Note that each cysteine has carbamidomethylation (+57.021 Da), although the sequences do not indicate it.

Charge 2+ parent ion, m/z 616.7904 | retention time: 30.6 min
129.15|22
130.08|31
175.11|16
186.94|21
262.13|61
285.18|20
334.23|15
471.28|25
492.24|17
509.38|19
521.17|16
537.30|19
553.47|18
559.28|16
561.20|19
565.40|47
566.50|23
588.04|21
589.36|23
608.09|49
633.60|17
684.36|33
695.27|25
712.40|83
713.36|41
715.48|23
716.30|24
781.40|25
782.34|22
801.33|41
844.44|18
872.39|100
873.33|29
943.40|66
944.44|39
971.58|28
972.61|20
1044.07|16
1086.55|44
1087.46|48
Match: RSGTYFCVDK
Chance of being right: 99%
Theoretical neutral mass: 1231.5656 Da | Precursor mass error: +0.6 ppm | Intensity explained: 50% | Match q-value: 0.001 | Protein match: Ferredoxin-thioredoxin reductase catalytic chain, chloroplastic (FTRC, Q9SJ89) | Organism: Arabidopsis thaliana | Observed mass: 1231.566 Da
Fragment matches: 129.15 a(1) or y(1)-H2O; 262.13 y(2); 521.17 y(4); 537.30 a(5); 565.40 b(5); 566.50 b(5) 13C; 608.09 parent-H2O 2+; 695.27 b(6)-NH3; 712.40 b(6); 713.36 b(6) 13C; 844.44 a(7); 872.39 b(7); 873.33 b(7) 13C; 971.58 b(8); 972.61 b(8) 13C; 1086.55 b(9)

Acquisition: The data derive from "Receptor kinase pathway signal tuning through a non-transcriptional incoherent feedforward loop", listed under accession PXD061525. The sample originates from Arabidopsis thaliana. The study asks how CLE45 peptide signalling through the receptor kinase BAM3 regulates its downstream effector MAKR5 in Arabidopsis vascular development. MAKR5-GFP was immunoprecipitated from wild-type or bam3-2 backgrounds after mock or CLE45 treatment in three experiments (roots, seedlings, VISUAL-assay cotyledons). Interactors and MAKR5 phosphorylation were analysed by LC-MS/MS. The sample: treatment: CLE45 peptide; material: roots; dose: 20 nM; time: 3 h treatment; extract: anti-GFP immunoprecipitate, gel lane 15-250 kDa. Peptides were produced with trypsin as the protease. Instrument of acquisition: Orbitrap Fusion. Fragment masses are of low resolution, good to about 0.5 m/z.